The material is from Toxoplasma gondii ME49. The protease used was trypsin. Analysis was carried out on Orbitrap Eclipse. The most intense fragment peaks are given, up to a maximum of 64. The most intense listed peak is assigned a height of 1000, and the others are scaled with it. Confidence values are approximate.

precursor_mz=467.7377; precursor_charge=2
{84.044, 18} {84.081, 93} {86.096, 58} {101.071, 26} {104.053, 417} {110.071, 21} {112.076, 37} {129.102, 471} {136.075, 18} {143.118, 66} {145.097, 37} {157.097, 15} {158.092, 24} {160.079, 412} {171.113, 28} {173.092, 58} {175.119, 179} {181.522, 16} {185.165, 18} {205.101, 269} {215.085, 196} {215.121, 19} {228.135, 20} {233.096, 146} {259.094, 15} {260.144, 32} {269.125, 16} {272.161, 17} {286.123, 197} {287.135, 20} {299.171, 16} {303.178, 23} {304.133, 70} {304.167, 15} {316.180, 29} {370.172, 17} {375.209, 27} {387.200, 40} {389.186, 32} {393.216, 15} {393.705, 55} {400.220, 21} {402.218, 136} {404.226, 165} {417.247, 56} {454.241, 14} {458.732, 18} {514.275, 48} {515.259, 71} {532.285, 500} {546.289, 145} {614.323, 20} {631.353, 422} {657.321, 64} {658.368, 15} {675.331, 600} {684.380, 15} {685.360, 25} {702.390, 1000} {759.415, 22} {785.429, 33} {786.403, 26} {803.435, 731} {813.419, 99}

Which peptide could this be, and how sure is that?
MKEEIER
Posterior probability: 99%

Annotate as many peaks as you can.
84.04 -> imm E-H2O, 84.08 -> imm K-NH3, 86.10 -> imm L/I, 104.05 -> imm M, 158.09 -> y1-NH3, 175.12 -> y1, 260.14 -> b2, 287.14 -> y2-NH3, 389.19 -> b3, 393.22 -> y6-H2O^2+, 393.71 -> y6-NH3^2+, 400.22 -> y3-NH3, 402.22 -> y6^2+, 417.25 -> y3, 458.73 -> parent-H2O^2+, 546.29 -> y4, 657.32 -> y5-H2O, 675.33 -> y5, 786.40 -> y6-NH3, 803.44 -> y6
Another precursor seems to contribute: MTAVQTQR (2+), giving 233.10 -> b2, 303.18 -> y2, 304.13 -> b3, 404.23 -> y3, 532.29 -> y4, 631.35 -> y5, 702.39 -> y6